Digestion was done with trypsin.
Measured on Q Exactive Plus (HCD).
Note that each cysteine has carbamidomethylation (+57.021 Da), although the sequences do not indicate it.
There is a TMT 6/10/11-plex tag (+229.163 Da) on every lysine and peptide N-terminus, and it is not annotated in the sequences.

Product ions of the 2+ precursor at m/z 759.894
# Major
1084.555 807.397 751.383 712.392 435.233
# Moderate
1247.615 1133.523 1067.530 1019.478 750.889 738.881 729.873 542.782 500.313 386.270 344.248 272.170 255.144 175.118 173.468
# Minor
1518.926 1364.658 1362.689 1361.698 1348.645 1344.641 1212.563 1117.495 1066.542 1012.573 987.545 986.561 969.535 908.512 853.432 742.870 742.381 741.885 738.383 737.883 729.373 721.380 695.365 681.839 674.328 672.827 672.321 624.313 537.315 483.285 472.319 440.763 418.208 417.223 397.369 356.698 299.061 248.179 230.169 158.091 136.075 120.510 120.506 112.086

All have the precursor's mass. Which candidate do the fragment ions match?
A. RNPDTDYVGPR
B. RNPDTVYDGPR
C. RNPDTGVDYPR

Best fit: C

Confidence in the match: 0.99
Ions assigned:
112.086,immonium R-NH3
136.075,immonium Y
158.091,y1-NH3
175.118,y1
230.169,cleaved tag
255.144,y2-NH3
272.170,y2
386.270,b1
417.223,y3-H2O
418.208,y3-NH3
435.233,y3
472.319,a2
483.285,b2-NH3
500.313,b2
542.782,b8++
624.313,b9++
695.365,b4-NH3
712.392,b4
750.889,prec-H2O++
751.383,prec-NH3++
807.397,y7
853.432,b6-NH3
969.535,b7
1019.478,y9
1066.542,b8-H2O
1067.530,b8-NH3
1084.555,b8
1133.523,y10
1247.615,b9